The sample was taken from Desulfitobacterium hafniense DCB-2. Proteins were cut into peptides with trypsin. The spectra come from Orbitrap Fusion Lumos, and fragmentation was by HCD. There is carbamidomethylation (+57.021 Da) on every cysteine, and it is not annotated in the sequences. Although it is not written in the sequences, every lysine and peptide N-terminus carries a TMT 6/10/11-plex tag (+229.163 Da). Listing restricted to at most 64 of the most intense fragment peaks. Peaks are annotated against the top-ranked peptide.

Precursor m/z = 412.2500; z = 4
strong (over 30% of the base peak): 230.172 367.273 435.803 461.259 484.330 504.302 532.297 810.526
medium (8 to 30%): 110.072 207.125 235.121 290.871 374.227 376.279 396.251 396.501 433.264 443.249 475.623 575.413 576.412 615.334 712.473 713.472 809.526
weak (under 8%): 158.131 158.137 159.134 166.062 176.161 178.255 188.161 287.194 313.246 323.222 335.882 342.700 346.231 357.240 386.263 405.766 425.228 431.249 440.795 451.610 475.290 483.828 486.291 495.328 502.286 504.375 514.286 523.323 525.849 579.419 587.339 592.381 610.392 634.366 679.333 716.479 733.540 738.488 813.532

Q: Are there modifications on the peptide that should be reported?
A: Yes; oxidation on M5.

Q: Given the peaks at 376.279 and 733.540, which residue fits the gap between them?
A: The gap comes to 357.261. The residue that fits is lysine (K) with a TMT 6/10/11-plex tag, residue mass 357.258.

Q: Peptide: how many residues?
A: It contains 9 residues.

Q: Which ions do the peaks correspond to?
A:
* 376.279 = y1 +K
* 733.540 = y2 +K
* 367.273 = y2²⁺
* 435.803 = y3²⁺ +H
* 290.871 = y3³⁺
* 484.330 = y4²⁺ +P
* 323.222 = y4³⁺
* 287.194 = b1 +G
* 374.227 = b2 +S
* 461.259 = b3 +S
* 532.297 = b4 +A
* 679.333 = b5 +M(+15.99)
* 443.249 = b3-H2O
* 514.286 = b4-H2O
* 615.334 = b5-CH4SO
* 346.231 = a2
* 433.264 = a3
* 504.302 = a4
* 396.251 = precursor-CH4SO⁴⁺
* 207.125 = int(PH-CO)
* 235.121 = int(PH)
* 495.328 = int(HK)
* 592.381 = int(PHK)
* 110.072 = Imm-H
* 230.172 = tag ion
* 396.501 = precursor-CH4SO⁴⁺+i

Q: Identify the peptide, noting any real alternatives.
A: GSSAM(+15.99)PHKK (99%)

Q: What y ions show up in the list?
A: y1, y2, y3 and y4.

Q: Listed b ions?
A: b1, b2, b3, b4 and b5.

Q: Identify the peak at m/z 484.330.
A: mz=484.330; ion=y4²⁺; description=the last 4 residues (PHKK), charge 2+